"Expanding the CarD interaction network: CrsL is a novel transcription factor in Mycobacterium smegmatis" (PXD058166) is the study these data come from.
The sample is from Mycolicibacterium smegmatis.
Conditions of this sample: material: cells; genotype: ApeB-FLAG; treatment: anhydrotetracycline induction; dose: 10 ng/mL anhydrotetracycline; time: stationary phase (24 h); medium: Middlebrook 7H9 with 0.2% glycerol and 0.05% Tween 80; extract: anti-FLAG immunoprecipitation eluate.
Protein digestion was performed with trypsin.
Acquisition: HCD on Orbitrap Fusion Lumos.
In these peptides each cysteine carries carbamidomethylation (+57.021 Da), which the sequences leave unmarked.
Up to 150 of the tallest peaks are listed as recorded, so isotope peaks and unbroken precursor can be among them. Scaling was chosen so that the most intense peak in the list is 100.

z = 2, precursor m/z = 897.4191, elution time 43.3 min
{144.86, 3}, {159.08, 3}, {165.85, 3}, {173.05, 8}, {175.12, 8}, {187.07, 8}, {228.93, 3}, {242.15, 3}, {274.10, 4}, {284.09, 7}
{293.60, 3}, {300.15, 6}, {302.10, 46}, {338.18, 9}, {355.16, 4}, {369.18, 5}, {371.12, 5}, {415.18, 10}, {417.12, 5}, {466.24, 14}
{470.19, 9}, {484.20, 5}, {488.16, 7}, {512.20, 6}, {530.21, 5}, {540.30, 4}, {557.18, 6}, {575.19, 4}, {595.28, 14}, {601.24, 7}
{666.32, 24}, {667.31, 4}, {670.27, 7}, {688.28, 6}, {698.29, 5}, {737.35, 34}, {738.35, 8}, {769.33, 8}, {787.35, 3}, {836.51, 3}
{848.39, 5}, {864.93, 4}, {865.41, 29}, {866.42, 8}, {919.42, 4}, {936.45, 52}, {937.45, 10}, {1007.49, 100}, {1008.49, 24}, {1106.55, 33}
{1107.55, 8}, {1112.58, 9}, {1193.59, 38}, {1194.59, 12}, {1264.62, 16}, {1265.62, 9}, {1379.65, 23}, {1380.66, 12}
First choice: DGEIDASVAAQAAEQYR - 0.99
Mods: none
Chemical formula: C74H116N22O30
Monoisotopic mass: 1792.8228 Da
Error: +0.5 ppm
Protein match: Pyruvate dehydrogenase E1 component (aceE, A0R0B0)
Protein's organism: Mycolicibacterium smegmatis
What each peak is: 159.08 is internal AS | 173.05 is b2 | 175.12 is y1 | 187.07 is internal GE | 242.15 is internal VAA | 274.10 is a3 | 284.09 is b3-H2O | 300.15 is internal GEI | 302.10 is b3 | 338.18 is y2 | 415.18 is b4 | 466.24 is y3 | 512.20 is b5-H2O | 530.21 is b5 | 595.28 is y4 | 601.24 is b6 | 666.32 is y5 | 667.31 is y5 13C | 670.27 is b7-H2O | 688.28 is b7 | 737.35 is y6 | 738.35 is y6 13C | 769.33 is b8-H2O | 787.35 is b8 | 848.39 is y7-NH3 | 865.41 is y7 | 866.42 is y7 13C | 919.42 is y8-NH3 | 936.45 is y8 | 937.45 is y8 13C | 1007.49 is y9 | 1008.49 is y9 13C | 1106.55 is y10 | 1107.55 is y10 13C | 1193.59 is y11 | 1194.59 is y11 13C | 1264.62 is y12 | 1265.62 is y12 13C | 1379.65 is y13 | 1380.66 is y13 13C